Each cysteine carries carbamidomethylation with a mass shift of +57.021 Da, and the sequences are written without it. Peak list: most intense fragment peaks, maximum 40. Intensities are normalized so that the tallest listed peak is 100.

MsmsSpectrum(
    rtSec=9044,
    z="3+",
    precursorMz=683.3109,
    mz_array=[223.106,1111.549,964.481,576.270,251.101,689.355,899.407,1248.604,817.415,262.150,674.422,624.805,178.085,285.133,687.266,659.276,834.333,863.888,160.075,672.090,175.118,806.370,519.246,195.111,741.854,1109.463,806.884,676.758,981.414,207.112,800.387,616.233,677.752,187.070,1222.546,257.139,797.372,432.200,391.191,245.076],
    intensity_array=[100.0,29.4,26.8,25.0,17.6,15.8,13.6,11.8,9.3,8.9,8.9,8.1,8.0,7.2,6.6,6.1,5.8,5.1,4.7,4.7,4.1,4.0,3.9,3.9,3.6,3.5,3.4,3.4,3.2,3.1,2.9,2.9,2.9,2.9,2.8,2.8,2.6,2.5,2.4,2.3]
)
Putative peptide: SYADESFHFFQIGQESR
Confidence: 0.99
Alternative assignments: none
Formula: C92H126N24O30 | Monoisotopic mass: 2046.9072 Da | Error: +1.8 ppm | Matched intensity: 81% | Stretches of unproven order: S1-Y2, S6-F7
Marked peaks: 175.118 [y1]; 187.070 [int. AD]; 223.106 [a2]; 245.076 [int. DE]; 251.101 [b2]; 257.139 [int. FH-CO]; 262.150 [y2]; 285.133 [int. FH]; 391.191 [y3]; 432.200 [int. FHF]; 519.246 [y4]; 576.270 [y5]; 624.805 [y10 2+]; 689.355 [y6]; 741.854 [y12 2+]; 797.372 [y13-H2O 2+]; 800.387 [y7-NH3]; 806.370 [y13 2+]; 817.415 [y7]; 863.888 [y14 2+]; 899.407 [y15 2+]; 964.481 [y8]; 1111.549 [y9]; 1248.604 [y10]

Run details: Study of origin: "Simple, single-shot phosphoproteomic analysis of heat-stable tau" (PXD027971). Organisms in this study: Macaca mulatta and Rattus norvegicus. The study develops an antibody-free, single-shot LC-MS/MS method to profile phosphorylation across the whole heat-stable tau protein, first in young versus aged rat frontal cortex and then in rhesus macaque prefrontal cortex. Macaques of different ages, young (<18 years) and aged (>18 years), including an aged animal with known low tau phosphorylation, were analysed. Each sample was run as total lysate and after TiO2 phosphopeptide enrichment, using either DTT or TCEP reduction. Experimental condition: material: dorsolateral prefrontal cortex; time: 19.5 years of age; age group: aged, low tau phosphorylation; extract: heat-stable fraction, total lysate (unenriched). Digestion protease: trypsin. The data come from Q Exactive.